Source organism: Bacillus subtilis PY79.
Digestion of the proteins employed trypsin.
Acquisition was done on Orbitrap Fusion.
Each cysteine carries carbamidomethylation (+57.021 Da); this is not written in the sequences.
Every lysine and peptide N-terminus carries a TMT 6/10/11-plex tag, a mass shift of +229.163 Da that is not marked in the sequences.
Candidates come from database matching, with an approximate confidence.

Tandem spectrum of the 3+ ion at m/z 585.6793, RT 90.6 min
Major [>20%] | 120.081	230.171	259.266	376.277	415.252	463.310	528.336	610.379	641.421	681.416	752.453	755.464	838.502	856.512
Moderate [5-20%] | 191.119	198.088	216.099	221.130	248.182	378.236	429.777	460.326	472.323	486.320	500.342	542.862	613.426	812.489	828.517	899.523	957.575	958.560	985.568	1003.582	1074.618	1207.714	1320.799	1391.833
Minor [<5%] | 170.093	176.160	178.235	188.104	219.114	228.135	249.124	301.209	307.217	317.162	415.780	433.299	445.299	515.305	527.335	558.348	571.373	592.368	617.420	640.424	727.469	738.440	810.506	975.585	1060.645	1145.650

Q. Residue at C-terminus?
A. K (lysine).

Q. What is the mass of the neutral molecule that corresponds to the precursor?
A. 1754.016 Da, calculated as (m/z − 1.00728) × 3.

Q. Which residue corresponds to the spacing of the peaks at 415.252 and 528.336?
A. Spacing 113.084 -> leucine or isoleucine (L/I), residue mass 113.084.

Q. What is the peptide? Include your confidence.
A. ANLINTFAAFSK
How sure: 99%

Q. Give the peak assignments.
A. imm F (120.08); int NT-28 (188.10); int FA-28 (191.12); int NT-18 (198.09); int NT (216.10); int FA (219.11); int TF-28 (221.13); int NL (228.14); whole tag (230.17); int TF (249.12); b1 (301.21); y1 (376.28); b2 (415.25); y2-18 (445.30); y2 (463.31); a3 (500.34); b3 (528.34); y3-18 (592.37); y3 (610.38); a4 (613.43); b4 (641.42); y4 (681.42); a5 (727.47); b5-17 (738.44); y5 (752.45); b5 (755.46); a6 (828.52); b6-18 (838.50); b6 (856.51); y6 (899.52); a7 (975.59); b7-18 (985.57); b7 (1003.58); b8 (1074.62); b9 (1145.65)